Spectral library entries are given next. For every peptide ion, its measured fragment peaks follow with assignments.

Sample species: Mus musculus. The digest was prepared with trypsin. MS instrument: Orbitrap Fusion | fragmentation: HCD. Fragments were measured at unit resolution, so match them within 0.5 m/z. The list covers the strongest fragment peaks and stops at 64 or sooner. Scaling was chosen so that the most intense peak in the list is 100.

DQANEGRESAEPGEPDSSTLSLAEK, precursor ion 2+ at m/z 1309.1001
> 129.09; I=5 = y1-18
> 147.09; I=9 = y1
> 175.10; I=5
> 244.13; I=6 = b2
> 258.10; I=8 = y2-18
> 276.09; I=16 = y2
> 284.08; I=6
> 328.11; I=6
> 347.18; I=22 = y3
> 348.13; I=6
> 369.09; I=5
> 460.33; I=17 = y4
> 470.11; I=6
> 547.29; I=32 = y5
> 548.36; I=6 = y5 iso1
> 558.38; I=4 = b5
> 583.06; I=4
> 604.34; I=5
> 660.37; I=10 = y6
> 670.36; I=5
> 707.28; I=5
> 735.24; I=5
> 761.32; I=11 = y7
> 771.32; I=8 = b7
> 800.38; I=5
> 837.24; I=5
> 848.53; I=7 = y8
> 854.12; I=8
> 866.36; I=5
> 884.36; I=8
> 900.31; I=11 = b8
> 935.53; I=43 = y9
> 936.56; I=22 = y9 iso1
> 937.53; I=16
> 953.26; I=10
> 987.34; I=13 = b9
> 1018.45; I=11
> 1027.00; I=13
> 1030.70; I=21 = y20^2
> 1058.52; I=13 = b10
> 1072.49; I=9
> 1095.61; I=11
> 1147.70; I=38 = y11
> 1148.62; I=18 = y11 iso1
> 1149.54; I=13
> 1187.49; I=100 = b11
> 1188.45; I=71 = b11 iso1
> 1189.57; I=16
> 1242.79; I=19 = y24-18^2
> 1243.76; I=17
> 1251.81; I=50 = y24^2
> 1252.63; I=31
> 1291.30; I=18
> 1297.19; I=16
> 1300.38; I=66 = prec-18^2
> 1301.19; I=77
> 1311.23; I=23
> 1341.69; I=10 = b13
> 1423.71; I=9
> 1424.70; I=8
> 1430.72; I=30 = y14
> 1431.72; I=20 = y14 iso1
> 1470.68; I=18 = b14
> 1471.58; I=13 = b14 iso1
Confidence: very high, 99%

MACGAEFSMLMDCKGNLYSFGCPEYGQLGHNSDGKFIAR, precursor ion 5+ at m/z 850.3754
> 120.20; I=8 = immonium F
> 129.15; I=10
> 130.10; I=10
> 136.10; I=28 = immonium Y
> 175.10; I=28 = y1
> 199.14; I=8
> 203.12; I=13 = b2
> 207.11; I=9
> 217.20; I=6
> 227.11; I=14
> 232.10; I=7
> 258.11; I=8
> 346.21; I=11
> 347.01; I=5
> 359.30; I=7 = y3
> 361.13; I=7
> 475.61; I=5
> 500.48; I=5
> 506.28; I=13 = y4
> 507.37; I=5 = y4 iso1
> 555.21; I=8
> 573.09; I=12 = y10^2
> 575.18; I=5
> 601.51; I=24 = y11^2
> 630.59; I=54
> 631.41; I=9
> 658.07; I=17 = y12^2
> 691.50; I=13 = y6
> 692.54; I=9
> 713.40; I=13
> 718.94; I=13
> 741.73; I=11
> 750.64; I=43 = y14^2
> 751.49; I=10
> 779.43; I=7 = b8-18
> 831.87; I=19
> 832.61; I=32
> 841.01; I=15
> 896.67; I=16 = y16^2
> 936.61; I=17
> 943.74; I=10
> 945.17; I=100 = y17^2
> 946.13; I=37
> 958.66; I=16
> 996.61; I=11 = y18^2
> 1007.63; I=18 = y9
> 1017.50; I=12
> 1025.18; I=27 = y19^2
> 1026.09; I=20
> 1069.72; I=23
> 1098.76; I=13 = y20^2
> 1107.41; I=21
> 1142.30; I=16 = y21^2
> 1143.32; I=10
> 1150.67; I=10
> 1179.72; I=17
> 1180.58; I=13
> 1201.56; I=11 = y11
> 1202.61; I=6 = y11 iso1
> 1223.24; I=6
> 1224.78; I=6
> 1229.38; I=9 = b23^2 or y33^3
> 1278.49; I=8
> 1314.70; I=5 = y12
Confidence: very high, 99%